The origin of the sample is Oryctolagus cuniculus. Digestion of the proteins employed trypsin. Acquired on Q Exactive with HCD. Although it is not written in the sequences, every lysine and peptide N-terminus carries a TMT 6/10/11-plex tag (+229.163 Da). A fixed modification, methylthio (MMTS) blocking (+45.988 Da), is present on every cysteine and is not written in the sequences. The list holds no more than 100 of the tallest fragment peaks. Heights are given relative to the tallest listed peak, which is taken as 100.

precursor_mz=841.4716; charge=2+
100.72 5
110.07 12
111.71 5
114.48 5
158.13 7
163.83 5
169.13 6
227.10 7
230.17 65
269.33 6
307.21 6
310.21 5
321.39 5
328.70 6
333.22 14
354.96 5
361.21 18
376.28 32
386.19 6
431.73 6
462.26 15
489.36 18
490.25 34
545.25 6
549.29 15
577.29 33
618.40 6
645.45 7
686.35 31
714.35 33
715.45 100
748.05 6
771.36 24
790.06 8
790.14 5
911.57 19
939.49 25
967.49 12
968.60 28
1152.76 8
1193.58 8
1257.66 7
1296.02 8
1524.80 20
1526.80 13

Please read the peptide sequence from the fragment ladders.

For the precursor at m/z 841.4716 in charge state 2+, the neutral mass is 1680.929 Da.

Series: y; read from: C-terminus; start: water plus a proton (19.018):
y1 376.28: +357.26 = K(+229.16)
y2 489.36: +113.08 = L/I
y3 618.40: +129.04 = E
y4 715.45: +97.05 = P
y6 911.57: +196.12 = a gap consistent with P + V
y7 968.60: +57.03 = G
Gap between the last y ion and the whole peptide (MH+): 713.34 = a stretch that the mass alone does not identify

Beginning at a proton (1.007), read the b ions from the N-terminus:
b1 361.21: +360.20 = M with the terminal +229.16
b2 490.25: +129.04 = E
b3 577.29: +87.04 = S
b4 714.35: +137.06 = H
b5 771.36: +57.01 = G
b7 967.49: +196.13 = a gap consistent with P + V
b9 1193.58: +226.09 = a gap consistent with E + P
MH+ minus water minus the last b ion: 470.35 = a gap consistent with K(+229.16) + L/I

From these steps alone: MESHG[gap 196.13]PELK. Read L as L or I.

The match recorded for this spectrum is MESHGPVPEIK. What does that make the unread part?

PV accounts for the 196.13 gap (calc. 196.121).
The peptide's calculated mass is 1680.927 Da.

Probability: 99%
Assigned peaks:
m/z 110.07: imm. H
m/z 227.10: internal-PE
m/z 230.17: cleaved tag
m/z 333.22: a(1)
m/z 361.21: b(1)
m/z 376.28: y(1)
m/z 386.19: b(5)^2
m/z 462.26: a(2)
m/z 489.36: y(2)
m/z 490.25: b(2)
m/z 549.29: a(3)
m/z 577.29: b(3)
m/z 618.40: y(3)
m/z 686.35: a(4)
m/z 714.35: b(4)
m/z 715.45: y(4)
m/z 771.36: b(5)
m/z 911.57: y(6)
m/z 939.49: a(7)
m/z 967.49: b(7)
m/z 968.60: y(7)
m/z 1193.58: b(9)